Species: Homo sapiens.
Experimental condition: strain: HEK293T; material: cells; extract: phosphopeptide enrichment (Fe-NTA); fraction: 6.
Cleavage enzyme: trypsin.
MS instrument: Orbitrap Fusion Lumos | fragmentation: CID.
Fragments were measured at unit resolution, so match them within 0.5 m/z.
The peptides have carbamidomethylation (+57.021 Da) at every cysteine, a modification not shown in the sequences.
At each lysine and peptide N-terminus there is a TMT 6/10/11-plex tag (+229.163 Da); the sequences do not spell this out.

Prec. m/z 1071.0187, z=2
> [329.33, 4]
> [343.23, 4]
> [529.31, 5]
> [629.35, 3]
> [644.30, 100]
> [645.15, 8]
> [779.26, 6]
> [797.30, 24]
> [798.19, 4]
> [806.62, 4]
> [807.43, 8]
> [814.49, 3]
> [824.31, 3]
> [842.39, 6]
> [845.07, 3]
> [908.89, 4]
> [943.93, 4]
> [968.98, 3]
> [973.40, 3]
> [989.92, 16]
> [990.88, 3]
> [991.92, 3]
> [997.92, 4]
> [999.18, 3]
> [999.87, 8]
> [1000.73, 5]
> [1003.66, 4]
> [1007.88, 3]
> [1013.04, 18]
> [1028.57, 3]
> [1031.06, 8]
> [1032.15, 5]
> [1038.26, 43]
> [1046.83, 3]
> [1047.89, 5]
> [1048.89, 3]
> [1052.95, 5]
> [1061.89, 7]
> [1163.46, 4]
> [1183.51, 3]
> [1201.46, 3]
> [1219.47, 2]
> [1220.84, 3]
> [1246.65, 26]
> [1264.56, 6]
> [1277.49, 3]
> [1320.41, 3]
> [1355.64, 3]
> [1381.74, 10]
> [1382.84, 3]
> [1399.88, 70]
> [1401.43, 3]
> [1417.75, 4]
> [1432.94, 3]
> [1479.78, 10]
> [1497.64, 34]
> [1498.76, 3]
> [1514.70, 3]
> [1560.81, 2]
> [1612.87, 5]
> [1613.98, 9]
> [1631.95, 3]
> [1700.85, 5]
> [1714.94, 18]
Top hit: IWDPTPSHTPAGAAT(+79.97)PGR
Conf.: 0.65
Could also be: IWDPTPSHT(+79.97)PAGAATPGR (0.30)
Precursor neutral mass: 2140.023 Da
Assigned peaks under the best match: 343.23: b1; 529.31: b2; 644.30: b3; 645.15: b3 iso1; 779.26: y9-H3PO4; 814.49: a5; 824.31: b5-H2O; 842.39: b5; 1163.46: b8; 1201.46: y13-H3PO4; 1246.65: b9-H2O; 1264.56: b9; 1497.64: y15; 1498.76: y15 iso1; 1514.70: y16-H3PO4; 1560.81: b13; 1700.85: y17-H3PO4; 1714.94: b15-H3PO4